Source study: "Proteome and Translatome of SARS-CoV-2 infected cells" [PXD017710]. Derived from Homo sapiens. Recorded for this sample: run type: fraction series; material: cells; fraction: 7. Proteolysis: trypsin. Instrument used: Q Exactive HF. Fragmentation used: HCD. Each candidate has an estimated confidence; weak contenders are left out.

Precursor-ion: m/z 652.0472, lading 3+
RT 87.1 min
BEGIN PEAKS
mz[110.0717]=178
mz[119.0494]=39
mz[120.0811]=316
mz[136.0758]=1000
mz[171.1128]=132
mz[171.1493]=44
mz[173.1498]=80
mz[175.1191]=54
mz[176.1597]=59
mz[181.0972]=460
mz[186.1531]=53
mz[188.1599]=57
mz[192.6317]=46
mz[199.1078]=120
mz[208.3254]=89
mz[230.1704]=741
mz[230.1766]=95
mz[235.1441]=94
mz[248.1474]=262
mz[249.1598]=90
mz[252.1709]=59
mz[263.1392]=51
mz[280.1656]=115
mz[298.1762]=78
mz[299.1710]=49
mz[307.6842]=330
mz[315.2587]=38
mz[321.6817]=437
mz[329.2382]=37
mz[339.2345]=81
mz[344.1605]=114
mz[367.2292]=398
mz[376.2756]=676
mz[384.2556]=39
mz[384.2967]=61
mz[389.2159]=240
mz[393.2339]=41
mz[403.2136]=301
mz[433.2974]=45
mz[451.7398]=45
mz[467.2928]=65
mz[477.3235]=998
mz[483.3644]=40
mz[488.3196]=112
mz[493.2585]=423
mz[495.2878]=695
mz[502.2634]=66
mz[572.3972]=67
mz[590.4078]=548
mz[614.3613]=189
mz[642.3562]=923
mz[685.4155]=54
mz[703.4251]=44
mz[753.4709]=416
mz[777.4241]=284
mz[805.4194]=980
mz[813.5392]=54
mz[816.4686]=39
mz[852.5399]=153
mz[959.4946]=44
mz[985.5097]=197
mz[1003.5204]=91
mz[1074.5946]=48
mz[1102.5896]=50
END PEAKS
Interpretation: [TMT6plex]-HQFYPTVVYLTK[TMT6plex], probability 0.99
Precursor mass error: +3.5 ppm; Bonds covered: 11 of 11; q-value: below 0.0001; From protein: E3 ubiquitin-protein ligase synoviolin (SYVN1, Q86TM6); Protein positions: 27-38; Species: Homo sapiens
Peak labels:
BEGIN PEAKS
mz[110.0717]=178 imm(H)
mz[119.0494]=39 unassigned
mz[120.0811]=316 imm(F)
mz[136.0758]=1000 imm(Y)
mz[171.1128]=132 PT-CO internal
mz[171.1493]=44 unassigned
mz[173.1498]=80 unassigned
mz[175.1191]=54 unassigned
mz[176.1597]=59 unassigned
mz[181.0972]=460 PT-H2O internal
mz[186.1531]=53 unassigned
mz[188.1599]=57 unassigned
mz[192.6317]=46 unassigned
mz[199.1078]=120 PT internal
mz[208.3254]=89 unassigned
mz[230.1704]=741 cleaved tag
mz[230.1766]=95 unassigned
mz[235.1441]=94 VY-CO internal
mz[248.1474]=262 b2++
mz[249.1598]=90 unassigned
mz[252.1709]=59 unassigned
mz[263.1392]=51 VY internal
mz[280.1656]=115 PTV-H2O internal
mz[298.1762]=78 PTV internal
mz[299.1710]=49 unassigned
mz[307.6842]=330 unassigned
mz[315.2587]=38 unassigned
mz[321.6817]=437 b3++
mz[329.2382]=37 unassigned
mz[339.2345]=81 a1
mz[344.1605]=114 unassigned
mz[367.2292]=398 b1
mz[376.2756]=676 y1
mz[384.2556]=39 unassigned
mz[384.2967]=61 unassigned
mz[389.2159]=240 unassigned
mz[393.2339]=41 unassigned
mz[403.2136]=301 b4++
mz[433.2974]=45 unassigned
mz[451.7398]=45 b5++
mz[467.2928]=65 a2
mz[477.3235]=998 y2
mz[483.3644]=40 unassigned
mz[488.3196]=112 unassigned
mz[493.2585]=423 b6-H2O++
mz[495.2878]=695 b2
mz[502.2634]=66 b6++
mz[572.3972]=67 y3-H2O
mz[590.4078]=548 y3
mz[614.3613]=189 a3
mz[642.3562]=923 b3
mz[685.4155]=54 unassigned
mz[703.4251]=44 unassigned
mz[753.4709]=416 y4
mz[777.4241]=284 a4
mz[805.4194]=980 b4
mz[813.5392]=54 unassigned
mz[816.4686]=39 unassigned
mz[852.5399]=153 y5
mz[959.4946]=44 unassigned
mz[985.5097]=197 b6-H2O
mz[1003.5204]=91 b6
mz[1074.5946]=48 a7
mz[1102.5896]=50 b7
END PEAKS